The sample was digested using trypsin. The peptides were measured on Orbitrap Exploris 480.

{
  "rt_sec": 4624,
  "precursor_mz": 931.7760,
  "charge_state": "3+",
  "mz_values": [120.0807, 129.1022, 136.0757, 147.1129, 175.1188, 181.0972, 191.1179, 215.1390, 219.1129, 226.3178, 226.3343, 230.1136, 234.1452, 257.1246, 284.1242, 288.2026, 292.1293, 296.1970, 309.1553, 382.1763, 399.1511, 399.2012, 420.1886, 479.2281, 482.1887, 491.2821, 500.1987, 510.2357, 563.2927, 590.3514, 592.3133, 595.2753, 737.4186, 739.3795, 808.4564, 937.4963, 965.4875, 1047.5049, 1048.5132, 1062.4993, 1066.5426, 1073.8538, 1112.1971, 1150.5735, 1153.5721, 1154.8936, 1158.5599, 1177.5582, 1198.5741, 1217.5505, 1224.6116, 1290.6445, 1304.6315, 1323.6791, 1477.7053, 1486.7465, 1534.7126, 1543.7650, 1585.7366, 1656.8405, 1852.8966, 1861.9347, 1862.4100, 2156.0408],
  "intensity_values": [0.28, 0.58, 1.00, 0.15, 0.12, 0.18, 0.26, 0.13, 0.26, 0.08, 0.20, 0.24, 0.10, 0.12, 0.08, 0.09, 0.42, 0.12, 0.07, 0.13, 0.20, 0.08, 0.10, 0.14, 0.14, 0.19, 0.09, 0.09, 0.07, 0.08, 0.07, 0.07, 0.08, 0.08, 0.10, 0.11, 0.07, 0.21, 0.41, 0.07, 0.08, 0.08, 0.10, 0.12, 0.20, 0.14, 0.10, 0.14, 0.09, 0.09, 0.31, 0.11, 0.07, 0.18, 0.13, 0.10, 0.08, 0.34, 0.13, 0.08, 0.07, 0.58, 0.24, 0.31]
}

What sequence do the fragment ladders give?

The neutral mass of the precursor (m/z 931.7760, 3+) is 2792.306 Da.

y fragments, read from the C-terminus, starting with one water and one proton (19.018):
y1 147.1129: +128.0951 = K
y2 234.1452: +87.0323 = S
y4 491.2821: +257.1369 = possibly E + K, or R + T
y5 590.3514: +99.0693 = V
y6 737.4186: +147.0672 = F
y7 808.4564: +71.0378 = A
y8 937.4963: +129.0399 = E
y9 1066.5426: +129.0463 = E
y10 1153.5721: +87.0295 = S
y11 1224.6116: +71.0395 = A
y12 1323.6791: +99.0675 = V
y13 1486.7465: +163.0674 = Y
y14 1543.7650: +57.0185 = G
y15 1656.8405: +113.0755 = L/I
y? 2156.0408: +499.2003 = a gap (residues unknown)
The last y ion falls 637.27 short of MH+, which corresponds to a gap (residues unknown)

Start at 1.007 (a proton) and follow the b series from the N-terminus:
b2 219.1129: +218.1056 = possibly A + F
b3 382.1763: +163.0634 = Y
b4 510.2357: +128.0594 = Q

From b 510.2357, y 2156.0408 and the neutral mass: 128.04 = Q

Together the steps give [gap 218.1056]YQQ[gap 499.2003]LGYVASEEAFV[gap 257.1369]SK, with each open stretch written as its mass. Read L as L or I.

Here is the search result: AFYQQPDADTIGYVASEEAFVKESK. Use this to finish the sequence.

218.1056 Da is AF, whose residues add up to 218.106.
499.2003 Da is PDADT, whose residues add up to 499.191.
257.1369 Da is KE, whose residues add up to 257.138.
Total: 2792.318 Da calculated, 2792.306 Da from the precursor.

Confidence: 99%
Annotation: imm F at 120.0807; y(1)-18 at 129.1022; imm Y at 136.0757; y(1) at 147.1129; a(2) at 191.1179; int. TI at 215.1390; b(2) at 219.1129; y(2) at 234.1452; int. QQ at 257.1246; int. PDA at 284.1242; int. YQ at 292.1293; b(3) at 382.1763; int. PDAD at 399.1511; int. YQQ at 420.1886; y(4) at 491.2821; int. PDADT at 500.1987; b(4) at 510.2357; y(5) at 590.3514; y(6) at 737.4186; y(7) at 808.4564; y(8) at 937.4963; y(9) at 1066.5426; y(10) at 1153.5721; y(11) at 1224.6116; y(12) at 1323.6791; y(13) at 1486.7465; y(14) at 1543.7650; y(15) at 1656.8405; y(20) at 2156.0408